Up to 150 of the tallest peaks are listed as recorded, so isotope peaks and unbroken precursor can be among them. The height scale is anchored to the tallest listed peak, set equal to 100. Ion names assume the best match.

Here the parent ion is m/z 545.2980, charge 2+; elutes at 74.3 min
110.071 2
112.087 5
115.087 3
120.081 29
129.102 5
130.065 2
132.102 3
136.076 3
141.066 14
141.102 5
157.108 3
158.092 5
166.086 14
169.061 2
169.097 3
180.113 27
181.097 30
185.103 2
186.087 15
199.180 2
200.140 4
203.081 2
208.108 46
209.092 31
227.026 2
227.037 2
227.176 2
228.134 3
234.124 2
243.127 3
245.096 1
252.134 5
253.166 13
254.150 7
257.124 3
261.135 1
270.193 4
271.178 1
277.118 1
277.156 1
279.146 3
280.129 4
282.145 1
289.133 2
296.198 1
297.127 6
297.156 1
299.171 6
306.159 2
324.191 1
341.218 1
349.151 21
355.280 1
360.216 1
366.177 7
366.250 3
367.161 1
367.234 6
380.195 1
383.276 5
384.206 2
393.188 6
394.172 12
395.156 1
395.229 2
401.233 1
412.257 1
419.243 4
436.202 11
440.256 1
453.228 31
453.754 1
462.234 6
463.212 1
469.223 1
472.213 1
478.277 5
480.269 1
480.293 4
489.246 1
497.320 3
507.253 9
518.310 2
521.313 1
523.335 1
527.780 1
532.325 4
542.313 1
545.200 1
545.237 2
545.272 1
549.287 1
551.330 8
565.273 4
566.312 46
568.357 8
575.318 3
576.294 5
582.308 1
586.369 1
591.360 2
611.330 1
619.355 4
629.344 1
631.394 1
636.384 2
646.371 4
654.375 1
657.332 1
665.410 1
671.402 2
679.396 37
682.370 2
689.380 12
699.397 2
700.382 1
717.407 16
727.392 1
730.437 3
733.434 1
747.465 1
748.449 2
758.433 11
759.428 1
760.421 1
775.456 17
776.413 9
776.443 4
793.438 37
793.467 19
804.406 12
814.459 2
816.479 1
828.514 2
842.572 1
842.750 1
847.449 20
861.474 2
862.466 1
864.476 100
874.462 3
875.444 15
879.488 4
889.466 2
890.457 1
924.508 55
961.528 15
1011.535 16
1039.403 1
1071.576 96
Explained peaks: 166.086 y1 +F, 297.127 y2 +M, 453.228 y3 +R, 566.312 y4 +L, 679.396 y5 +L, 793.438 y6 +N, 864.476 y7 +A, 961.528 y8 +P, 297.156 b3 +QPA, 793.467 b7, 924.508 b8 +M, 436.202 y3-NH3, 549.287 y4-NH3, 776.413 y6-NH3, 847.449 y7-NH3, 208.108 b2-H2O, 209.092 b2-NH3, 279.146 b3-H2O, 280.129 b3-NH3, 393.188 b4-H2O, 394.172 b4-NH3, 507.253 b5-NH3, 619.355 b6-H2O, 775.456 b7-H2O, 776.443 b7-NH3, 453.754 b8-H2O 2+, 141.102 internal PA-CO, 158.092 internal AN-CO, 169.097 internal PA, 186.087 internal AN, 199.180 internal LL-CO, 200.140 internal NL-CO, 227.176 internal LL, 228.134 internal NL, 270.193 internal LR, 299.171 internal ANL, 341.218 internal NLL, 383.276 internal LLR, 401.233 internal LRM, 412.257 internal ANLL, 497.320 internal NLLR, 665.410 internal PANLLR, 112.087 immonium R-NH3, 120.081 immonium F
Top hit: QPANLLRMF (0.99)
PTMs: none; Elemental formula: C49H80N14O12S; Calculated mass: 1088.5801 Da; Precursor mass error: +1.2 ppm; Backbone bonds with an ion: 8 of 8; Protein match: Eukaryotic translation initiation factor 4 gamma 3 (EIF4G3, O43432); Protein's organism: Homo sapiens; Precursor neutral mass: 1088.581 Da; Order taken from the database: none

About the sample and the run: Taxon: Homo sapiens. Recorded for this sample: material: lung tumor tissue; clinical group: non-small cell lung carcinoma; extract: MHC class I immunoprecipitation (W6/32), eluted peptides. Proteolytic digestion was not part of the sample preparation. Data were collected on orbitrap.